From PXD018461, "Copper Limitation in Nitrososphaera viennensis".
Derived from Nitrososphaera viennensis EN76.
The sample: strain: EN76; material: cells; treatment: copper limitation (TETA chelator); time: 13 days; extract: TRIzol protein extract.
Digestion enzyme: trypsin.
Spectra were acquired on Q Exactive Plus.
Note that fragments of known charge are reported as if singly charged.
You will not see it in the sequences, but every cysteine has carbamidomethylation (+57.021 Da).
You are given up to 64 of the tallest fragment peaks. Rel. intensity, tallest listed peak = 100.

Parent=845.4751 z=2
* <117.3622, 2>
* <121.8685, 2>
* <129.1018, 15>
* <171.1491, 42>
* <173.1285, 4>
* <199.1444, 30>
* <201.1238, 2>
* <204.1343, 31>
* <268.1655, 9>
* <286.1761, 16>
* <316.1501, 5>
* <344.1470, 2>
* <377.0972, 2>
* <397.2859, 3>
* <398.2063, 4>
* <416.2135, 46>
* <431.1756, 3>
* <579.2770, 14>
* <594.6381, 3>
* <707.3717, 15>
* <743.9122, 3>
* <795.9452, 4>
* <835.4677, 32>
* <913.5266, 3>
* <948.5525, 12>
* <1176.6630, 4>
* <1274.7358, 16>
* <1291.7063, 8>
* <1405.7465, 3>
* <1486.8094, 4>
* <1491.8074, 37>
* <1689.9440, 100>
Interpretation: VVSLDDLIKKYPDGK - very strong
Mods: none; Calculated monoisotopic mass: 1688.9349 Da; Precursor mass error: +0.4 ppm; Share of listed intensity explained: 95%; Backbone bonds with an ion: 10 of 14; Organism: Nitrososphaera viennensis; Precursor neutral mass: 1688.936 Da; Order taken from the database: L4-D5, D6-L7, P12-D13, G14-K15
Labelled peaks: y(2)+ at 204.1343; y(4)+ at 416.2135; y(5)+ at 579.2770; y(6)+ at 707.3717; y(7)+ at 835.4677; y(8)+ at 948.5525; y(10)+ at 1176.6630; y(13)+ at 1491.8074; y(14)++ at 795.9452; b(2)+ at 199.1444; b(3)+ at 286.1761; b(11)+ at 1274.7358; b(13)+ at 1486.8094; b(13)++ at 743.9122; y(1)-H2O+ at 129.1018; y(4)-H2O+ at 398.2063; b(3)-H2O+ at 268.1655; a(2)+ at 171.1491; parent+ at 1689.9440; internal-SL-CO at 173.1285; internal-SL at 201.1238; internal-SLD at 316.1501; internal-LDD at 344.1470; internal-SLDD at 431.1756